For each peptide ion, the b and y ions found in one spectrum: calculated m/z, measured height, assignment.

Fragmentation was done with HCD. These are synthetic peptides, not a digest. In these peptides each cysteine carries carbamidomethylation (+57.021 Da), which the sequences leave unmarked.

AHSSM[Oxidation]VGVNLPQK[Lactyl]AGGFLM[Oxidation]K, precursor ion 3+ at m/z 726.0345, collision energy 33
147.113	423	y1
209.103	309	b2
294.148	343	y2
296.135	88	b3
343.650	359	b7²⁺
383.167	75	b4
393.184	111	b8²⁺
407.232	125	y3
506.748	208	b10²⁺
530.203	325	b5
554.301	108	y4
582.808	863	y10²⁺
611.322	142	y5
629.271	363	b6
668.344	608	y6
686.293	571	b7
719.361	73	b13²⁺
739.381	648	y7
785.361	583	b8
899.404	977	b9
939.497	400	y8
984.500	116	y18²⁺
1012.488	588	b10
1067.555	71	y9
1164.608	999	y10
1237.599	102	b12

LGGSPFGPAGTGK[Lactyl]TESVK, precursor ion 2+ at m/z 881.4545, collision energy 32
147.113	999	y1
171.113	241	b2
228.134	229	b3
246.181	239	y2
315.166	490	b4
333.213	372	y3
412.219	237	b5
462.256	240	y4
559.287	354	b6
563.304	559	y5
573.804	70	y11²⁺
600.306	28	b13²⁺
602.314	338	y12²⁺
616.309	465	b7
650.830	46	b14²⁺
675.849	57	y13²⁺
715.352	53	b15²⁺
724.375	874	y14²⁺
767.891	55	y15²⁺
784.399	71	b9
808.402	47	b17²⁺
841.420	90	b10
921.489	124	y8
978.510	542	y9
999.489	12	b12
1049.547	175	y10
1146.600	818	y11
1203.622	882	y12
1350.690	251	y13
1447.743	221	y14

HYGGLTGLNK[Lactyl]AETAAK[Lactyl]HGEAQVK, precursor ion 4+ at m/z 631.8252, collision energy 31
147.113	215	y1
208.090	2	b4²⁺
246.181	172	y2
264.632	1	b5²⁺
301.130	304	b2
343.666	24	b7²⁺
347.189	6	y9³⁺
358.151	45	b3
370.868	19	y10³⁺
374.240	39	y3
384.704	61	y7²⁺
400.208	28	b8²⁺
404.551	4	y11³⁺
415.172	122	b4
445.277	151	y4
457.230	16	b9²⁺
472.237	8	b13³⁺
484.762	108	y8²⁺
520.280	198	y9²⁺
528.257	275	b5
537.949	83	y14³⁺
555.799	247	y10²⁺
557.288	569	b10²⁺
574.320	45	y5
575.964	47	y15³⁺
592.807	36	b11²⁺
606.323	397	y11²⁺
613.658	1	y16³⁺
629.304	130	b6
631.341	602	y6
670.844	597	y12²⁺
686.326	697	b7
706.362	999	y13²⁺
707.852	69	b13²⁺
760.373	5	b21³⁺
768.400	351	y7
778.889	1	b15²⁺
796.412	26	y22³⁺
799.410	340	b8
806.420	235	y14²⁺
863.442	248	y15²⁺
913.453	224	b9
919.984	5	y16²⁺
948.495	19	y17²⁺
968.516	159	y8
999.019	1	y18²⁺
1039.553	144	y9
1055.561	1	y19²⁺
1110.590	70	y10
1112.582	14	y21²⁺
1113.569	33	b10
1184.606	14	b11
1211.638	78	y11
1313.648	2	b12
1340.680	31	y12
1411.718	28	y13

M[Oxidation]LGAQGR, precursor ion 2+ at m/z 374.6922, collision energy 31
175.119	71	y1
232.140	155	y2
244.632	2	y5²⁺
261.127	150	b2
301.174	4	y6²⁺
318.148	61	b3
360.199	74	y3
431.236	110	y4
488.258	999	y5
517.244	7	b5
574.265	6	b6
601.342	120	y6

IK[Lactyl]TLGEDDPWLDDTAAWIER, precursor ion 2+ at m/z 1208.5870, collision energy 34
175.119	380	y1
304.162	82	y2
314.207	470	b2
415.255	431	b3
417.246	150	y3
603.325	183	y4
674.362	145	y5
745.399	84	y6
846.447	402	y7
961.474	333	y8
1076.501	366	y9
1189.585	192	y10
1375.664	118	y11
1455.700	44	b12
1472.717	999	y12
1587.744	108	y13
1702.771	92	y14
1888.835	100	y16

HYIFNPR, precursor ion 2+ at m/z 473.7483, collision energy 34
175.119	117	y1
272.172	120	y2
301.130	391	b2
386.215	47	y3
405.219	8	y6²⁺
414.214	38	b3
533.283	307	y4
561.282	15	b4
646.367	910	y5
675.325	17	b5
809.430	999	y6